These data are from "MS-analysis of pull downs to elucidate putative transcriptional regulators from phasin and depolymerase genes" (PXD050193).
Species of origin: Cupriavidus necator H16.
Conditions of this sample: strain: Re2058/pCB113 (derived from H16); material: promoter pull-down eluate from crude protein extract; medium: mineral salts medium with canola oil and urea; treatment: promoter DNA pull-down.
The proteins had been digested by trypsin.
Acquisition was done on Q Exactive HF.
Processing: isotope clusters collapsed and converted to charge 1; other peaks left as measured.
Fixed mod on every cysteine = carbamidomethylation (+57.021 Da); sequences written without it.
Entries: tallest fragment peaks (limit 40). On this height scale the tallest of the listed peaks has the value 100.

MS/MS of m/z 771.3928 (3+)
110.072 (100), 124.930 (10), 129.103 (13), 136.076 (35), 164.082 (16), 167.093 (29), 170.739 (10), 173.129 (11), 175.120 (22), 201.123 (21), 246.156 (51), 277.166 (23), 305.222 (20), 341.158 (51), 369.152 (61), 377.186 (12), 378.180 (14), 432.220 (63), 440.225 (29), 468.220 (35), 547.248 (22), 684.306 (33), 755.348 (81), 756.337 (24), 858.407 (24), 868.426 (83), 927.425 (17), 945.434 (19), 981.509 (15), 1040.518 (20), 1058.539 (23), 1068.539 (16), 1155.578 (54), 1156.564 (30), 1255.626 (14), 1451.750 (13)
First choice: SSGHVYNLSLVSSLIAHDGEAR
Reliability: confident
Monoisotopic mass: 2311.1557 Da | Bonds covered: 15 of 21 | From protein: ABC-type transporter, periplasmic component: FeTfamily (H16_A0759, Q0KDL4) | Protein positions: 164-185 | Organism: Cupriavidus necator | Observed mass: 2311.157 Da
Ion assignments:
175.12,y_1
246.16,y_2
432.22,y_4
547.25,y_5
684.31,y_6
755.35,y_7
378.18,y_7++
868.43,y_8
981.51,y_9
1068.54,y_10
1155.58,y_11
369.15,b_4
468.22,b_5
858.41,b_8
945.43,b_9
1058.54,b_10
927.43,b_9-H2O
1040.52,b_10-H2O
341.16,a_4
440.23,a_5
173.13,internal-LS-CO
201.12,internal-LS
110.07,imm H
136.08,imm Y